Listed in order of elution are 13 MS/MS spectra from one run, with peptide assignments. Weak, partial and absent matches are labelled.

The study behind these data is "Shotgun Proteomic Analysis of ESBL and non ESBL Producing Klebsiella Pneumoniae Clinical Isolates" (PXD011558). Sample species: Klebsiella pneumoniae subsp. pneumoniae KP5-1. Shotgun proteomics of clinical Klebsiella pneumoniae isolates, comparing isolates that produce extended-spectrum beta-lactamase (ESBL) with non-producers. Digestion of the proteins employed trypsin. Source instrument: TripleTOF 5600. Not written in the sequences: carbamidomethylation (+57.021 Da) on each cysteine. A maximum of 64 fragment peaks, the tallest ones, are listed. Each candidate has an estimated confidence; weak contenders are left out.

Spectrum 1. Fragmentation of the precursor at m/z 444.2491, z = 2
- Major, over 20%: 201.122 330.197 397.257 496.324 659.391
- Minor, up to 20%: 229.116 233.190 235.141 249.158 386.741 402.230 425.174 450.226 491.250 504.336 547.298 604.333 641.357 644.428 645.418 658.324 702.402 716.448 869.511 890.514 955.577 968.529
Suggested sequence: DLYVIKH
Est. probability: 95%
Marked peaks:
| m/z | ion |
|---|---|
| 201.122 | a_2+ |
| 229.116 | b_2+ |
| 330.197 | y_5++ |
| 386.741 | y_6++ |
| 397.257 | y_3+ |
| 491.250 | b_4+ |
| 496.324 | y_4+ |
| 604.333 | b_5+ |
| 659.391 | y_5+ |

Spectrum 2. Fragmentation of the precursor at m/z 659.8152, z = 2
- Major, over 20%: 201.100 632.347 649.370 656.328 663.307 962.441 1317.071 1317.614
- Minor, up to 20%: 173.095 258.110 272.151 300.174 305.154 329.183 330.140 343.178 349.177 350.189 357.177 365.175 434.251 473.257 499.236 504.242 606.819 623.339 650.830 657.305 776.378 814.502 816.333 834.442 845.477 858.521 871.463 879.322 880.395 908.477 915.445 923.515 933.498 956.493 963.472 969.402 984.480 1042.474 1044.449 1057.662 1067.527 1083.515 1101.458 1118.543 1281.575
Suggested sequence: AEGVWLTDADNK
Est. probability: 90%
Marked peaks:
| m/z | ion |
|---|---|
| 173.095 | a_2+ |
| 258.110 | b_3+ |
| 329.183 | a_4+ |
| 343.178 | int. GVW |
| 357.177 | b_4+ |
| 650.830 | precursor-H2O++ |
| 656.328 | b_6+ |
| 663.307 | y_6+ |
| 776.378 | y_7+ |
| 962.441 | y_8+ |
| 1118.543 | y_10+ |

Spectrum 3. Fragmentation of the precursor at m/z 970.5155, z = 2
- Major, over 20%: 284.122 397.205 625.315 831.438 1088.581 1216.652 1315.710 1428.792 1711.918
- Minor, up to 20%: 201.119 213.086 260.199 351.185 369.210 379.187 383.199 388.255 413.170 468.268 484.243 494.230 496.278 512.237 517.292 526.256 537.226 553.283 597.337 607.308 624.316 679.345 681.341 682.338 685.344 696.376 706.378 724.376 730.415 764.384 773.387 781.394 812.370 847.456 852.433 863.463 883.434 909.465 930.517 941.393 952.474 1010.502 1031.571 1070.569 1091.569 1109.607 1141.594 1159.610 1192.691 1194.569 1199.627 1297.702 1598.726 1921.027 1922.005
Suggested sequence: EVPDAIVGAGTVTNVEQLK
Est. probability: 98%
Marked peaks:
| m/z | ion |
|---|---|
| 201.119 | a_2+ |
| 213.086 | int. PD |
| 260.199 | y_2+ |
| 284.122 | int. PDA |
| 388.255 | y_3+ |
| 397.205 | int. PDAI |
| 484.243 | a_5+ |
| 494.230 | b_5-H2O+ |
| 496.278 | int. PDAIV |
| 512.237 | b_5+ |
| 517.292 | y_4+ |
| 607.308 | b_6-H2O+ |
| 625.315 | b_6+ |
| 696.376 | a_7+ |
| 706.378 | b_7-H2O+ |
| 724.376 | b_7+ |
| 730.415 | y_6+ |
| 781.394 | b_8+ |
| 831.438 | y_7+ |
| 847.456 | y_17-H2O++ |
| 852.433 | b_9+ |
| 909.465 | b_10+ |
| 930.517 | y_8+ |
| 1010.502 | b_11+ |
| 1031.571 | y_9+ |
| 1070.569 | y_10-H2O+ |
| 1088.581 | y_10+ |
| 1091.569 | b_12-H2O+ |
| 1109.607 | b_12+ |
| 1141.594 | y_11-H2O+ |
| 1159.610 | y_11+ |
| 1199.627 | y_12-NH3+ |
| 1216.652 | y_12+ |
| 1297.702 | y_13-H2O+ |
| 1315.710 | y_13+ |
| 1428.792 | y_14+ |
| 1711.918 | y_17+ |

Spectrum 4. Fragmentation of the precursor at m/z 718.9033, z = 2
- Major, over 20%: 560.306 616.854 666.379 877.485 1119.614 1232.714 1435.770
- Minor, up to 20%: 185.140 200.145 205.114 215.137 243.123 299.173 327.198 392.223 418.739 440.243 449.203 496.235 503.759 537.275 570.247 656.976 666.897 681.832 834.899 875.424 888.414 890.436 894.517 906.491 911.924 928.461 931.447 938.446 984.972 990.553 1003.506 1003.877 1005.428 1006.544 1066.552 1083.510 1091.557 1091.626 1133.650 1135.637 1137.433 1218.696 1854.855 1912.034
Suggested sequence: IGRPPEQVLEIVS
Est. probability: 90%
Marked peaks:
| m/z | ion |
|---|---|
| 205.114 | y_2+ |
| 560.306 | b_10++ |
| 616.854 | b_11++ |
| 666.379 | b_12++ |
| 877.485 | b_8+ |
| 990.553 | b_9+ |
| 1091.626 | a_10+ |
| 1119.614 | b_10+ |
| 1232.714 | b_11+ |

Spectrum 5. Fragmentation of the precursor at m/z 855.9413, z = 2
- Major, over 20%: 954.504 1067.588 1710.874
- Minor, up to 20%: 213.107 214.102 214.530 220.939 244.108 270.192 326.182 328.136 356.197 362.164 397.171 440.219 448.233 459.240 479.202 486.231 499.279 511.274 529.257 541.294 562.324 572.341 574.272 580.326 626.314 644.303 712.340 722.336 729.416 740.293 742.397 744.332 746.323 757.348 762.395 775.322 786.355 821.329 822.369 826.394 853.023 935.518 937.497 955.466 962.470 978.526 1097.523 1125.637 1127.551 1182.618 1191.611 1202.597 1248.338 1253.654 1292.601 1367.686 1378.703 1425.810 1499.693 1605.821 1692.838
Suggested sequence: ETLNADLPLAVDHFR
Est. probability: 99%
Marked peaks:
| m/z | ion |
|---|---|
| 459.240 | y_3+ |
| 529.257 | b_5+ |
| 574.272 | y_4+ |
| 937.497 | y_8-NH3+ |
| 954.504 | y_8+ |
| 1067.588 | y_9+ |
| 1182.618 | y_10+ |
| 1253.654 | y_11+ |
| 1367.686 | y_12+ |
| 1710.874 | precursor+ |

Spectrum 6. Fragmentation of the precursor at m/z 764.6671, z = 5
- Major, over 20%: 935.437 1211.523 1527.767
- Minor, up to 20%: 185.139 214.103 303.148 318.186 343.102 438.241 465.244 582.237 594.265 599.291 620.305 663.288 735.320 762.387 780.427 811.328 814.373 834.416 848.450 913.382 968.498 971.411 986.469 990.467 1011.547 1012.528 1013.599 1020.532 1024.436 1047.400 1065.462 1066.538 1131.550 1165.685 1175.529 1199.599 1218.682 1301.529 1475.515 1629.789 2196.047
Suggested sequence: unidentified

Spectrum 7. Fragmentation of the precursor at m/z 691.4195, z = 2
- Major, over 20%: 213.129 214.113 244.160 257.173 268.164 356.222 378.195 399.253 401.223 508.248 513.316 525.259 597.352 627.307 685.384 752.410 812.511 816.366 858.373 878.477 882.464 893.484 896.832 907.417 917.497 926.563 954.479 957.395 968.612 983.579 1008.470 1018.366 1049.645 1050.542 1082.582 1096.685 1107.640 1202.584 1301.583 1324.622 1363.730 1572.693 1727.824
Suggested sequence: ATLLGNSLVVVAPK
Est. probability: 90%
Marked peaks:
| m/z | ion |
|---|---|
| 244.160 | y_2+ |
| 268.164 | b_3-H2O+ |
| 399.253 | b_4+ |
| 513.316 | y_5+ |
| 752.410 | b_8-H2O+ |
| 812.511 | y_8+ |
| 926.563 | y_9+ |
| 968.612 | b_10+ |
| 983.579 | y_10+ |
| 1049.645 | b_11-H2O+ |
| 1096.685 | y_11+ |

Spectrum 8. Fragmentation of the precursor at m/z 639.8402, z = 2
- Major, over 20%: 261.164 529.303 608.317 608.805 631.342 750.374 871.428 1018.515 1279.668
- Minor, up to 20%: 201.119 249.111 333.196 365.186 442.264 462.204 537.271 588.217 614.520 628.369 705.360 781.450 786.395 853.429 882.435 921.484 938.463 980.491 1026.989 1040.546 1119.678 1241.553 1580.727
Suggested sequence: FLFENVPVGTR
Est. probability: 99%
Marked peaks:
| m/z | ion |
|---|---|
| 261.164 | b_2+ |
| 333.196 | y_3+ |
| 529.303 | y_5+ |
| 537.271 | b_4+ |
| 628.369 | y_6+ |
| 631.342 | precursor-NH3++ |
| 750.374 | b_6+ |
| 853.429 | y_8-H2O+ |
| 871.428 | y_8+ |
| 1018.515 | y_9+ |

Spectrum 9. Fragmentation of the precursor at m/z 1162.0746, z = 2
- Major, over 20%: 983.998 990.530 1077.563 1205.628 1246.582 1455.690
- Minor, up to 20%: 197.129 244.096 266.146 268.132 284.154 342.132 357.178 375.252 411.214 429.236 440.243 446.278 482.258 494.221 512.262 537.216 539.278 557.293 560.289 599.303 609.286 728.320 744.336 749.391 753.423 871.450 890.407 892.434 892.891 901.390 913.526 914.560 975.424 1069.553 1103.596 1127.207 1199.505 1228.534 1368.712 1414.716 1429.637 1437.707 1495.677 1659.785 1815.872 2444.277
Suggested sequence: ADGIPVSLDSYQPATQAYALSR
Est. probability: 90%
Marked peaks:
| m/z | ion |
|---|---|
| 197.129 | int. PV |
| 244.096 | b_3+ |
| 357.178 | b_4+ |
| 429.236 | y_4-NH3+ |
| 446.278 | y_4+ |
| 599.303 | int. PVSLDS |
| 753.423 | b_8+ |
| 892.434 | y_8-NH3+ |
| 983.998 | y_18++ |
| 1077.563 | y_10+ |
| 1205.628 | y_11+ |
| 1246.582 | b_12+ |
| 1368.712 | y_12+ |
| 1414.716 | b_14+ |
| 1437.707 | y_13-H2O+ |
| 1455.690 | y_13+ |

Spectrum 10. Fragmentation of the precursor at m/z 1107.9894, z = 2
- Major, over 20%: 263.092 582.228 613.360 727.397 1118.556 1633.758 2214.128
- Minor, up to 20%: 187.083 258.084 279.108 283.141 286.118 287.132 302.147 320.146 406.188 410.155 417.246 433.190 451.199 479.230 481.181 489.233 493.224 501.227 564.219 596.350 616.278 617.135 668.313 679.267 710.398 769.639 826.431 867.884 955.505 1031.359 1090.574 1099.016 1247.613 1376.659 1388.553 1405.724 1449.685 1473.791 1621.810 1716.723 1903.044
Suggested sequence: MMFATPCEEYEVNPVLER
Est. probability: 99%
Marked peaks:
| m/z | ion |
|---|---|
| 258.084 | int. PC |
| 263.092 | b_2+ |
| 279.108 | int. MF |
| 287.132 | y_2-NH3+ |
| 410.155 | b_3+ |
| 417.246 | y_3+ |
| 451.199 | int. MFAT |
| 481.181 | b_4+ |
| 564.219 | b_5-H2O+ |
| 582.228 | b_5+ |
| 596.350 | y_5-NH3+ |
| 613.360 | y_5+ |
| 679.267 | b_6+ |
| 710.398 | y_6-NH3+ |
| 727.397 | y_6+ |
| 867.884 | y_14++ |
| 955.505 | y_8+ |
| 1099.016 | precursor-H2O++ |
| 1118.556 | y_9+ |
| 1247.613 | y_10+ |
| 1376.659 | y_11+ |
| 1633.758 | y_13+ |
| 1716.723 | y_14-H2O+ |

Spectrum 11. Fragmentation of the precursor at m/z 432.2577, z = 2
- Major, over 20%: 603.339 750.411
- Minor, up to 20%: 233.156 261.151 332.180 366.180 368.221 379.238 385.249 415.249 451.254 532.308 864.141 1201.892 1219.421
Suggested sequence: IFAFPLR
Est. probability: 99%
Marked peaks:
| m/z | ion |
|---|---|
| 233.156 | a_2+ |
| 261.151 | b_2+ |
| 332.180 | b_3+ |
| 368.221 | y_3-NH3+ |
| 385.249 | y_3+ |
| 532.308 | y_4+ |
| 603.339 | y_5+ |
| 750.411 | y_6+ |

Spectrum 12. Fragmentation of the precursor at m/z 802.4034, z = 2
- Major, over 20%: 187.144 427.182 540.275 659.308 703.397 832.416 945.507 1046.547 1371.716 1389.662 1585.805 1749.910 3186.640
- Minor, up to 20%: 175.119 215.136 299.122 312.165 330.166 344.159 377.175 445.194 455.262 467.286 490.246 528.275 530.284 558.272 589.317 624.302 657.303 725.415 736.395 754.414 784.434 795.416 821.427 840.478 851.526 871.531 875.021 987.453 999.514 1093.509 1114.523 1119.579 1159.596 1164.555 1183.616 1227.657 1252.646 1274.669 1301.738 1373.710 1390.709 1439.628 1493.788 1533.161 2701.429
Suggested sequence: TLDDLTLENVLSDR
Est. probability: 99%
Marked peaks:
| m/z | ion |
|---|---|
| 175.119 | y_1+ |
| 187.144 | a_2+ |
| 215.136 | b_2+ |
| 312.165 | b_3-H2O+ |
| 330.166 | b_3+ |
| 377.175 | y_3+ |
| 427.182 | b_4-H2O+ |
| 445.194 | b_4+ |
| 490.246 | y_4+ |
| 530.284 | a_5+ |
| 540.275 | b_5-H2O+ |
| 558.272 | b_5+ |
| 589.317 | y_5+ |
| 659.308 | b_6+ |
| 703.397 | y_6+ |
| 754.414 | b_7-H2O+ |
| 832.416 | y_7+ |
| 945.507 | y_8+ |
| 1046.547 | y_9+ |
| 1114.523 | b_10+ |
| 1159.596 | y_10+ |
| 1227.657 | b_11+ |
| 1274.669 | y_11+ |
| 1371.716 | y_12-H2O+ |
| 1389.662 | y_12+ |

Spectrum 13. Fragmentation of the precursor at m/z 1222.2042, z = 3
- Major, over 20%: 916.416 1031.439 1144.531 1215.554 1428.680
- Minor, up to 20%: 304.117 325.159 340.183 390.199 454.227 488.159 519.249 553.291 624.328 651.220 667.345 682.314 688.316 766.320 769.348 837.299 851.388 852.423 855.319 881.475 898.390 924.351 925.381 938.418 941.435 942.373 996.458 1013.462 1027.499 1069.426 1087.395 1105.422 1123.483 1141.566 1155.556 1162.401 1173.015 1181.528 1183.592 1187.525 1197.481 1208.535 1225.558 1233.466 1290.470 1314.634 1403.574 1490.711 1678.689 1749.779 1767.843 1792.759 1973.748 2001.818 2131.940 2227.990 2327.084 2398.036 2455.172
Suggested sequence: not identified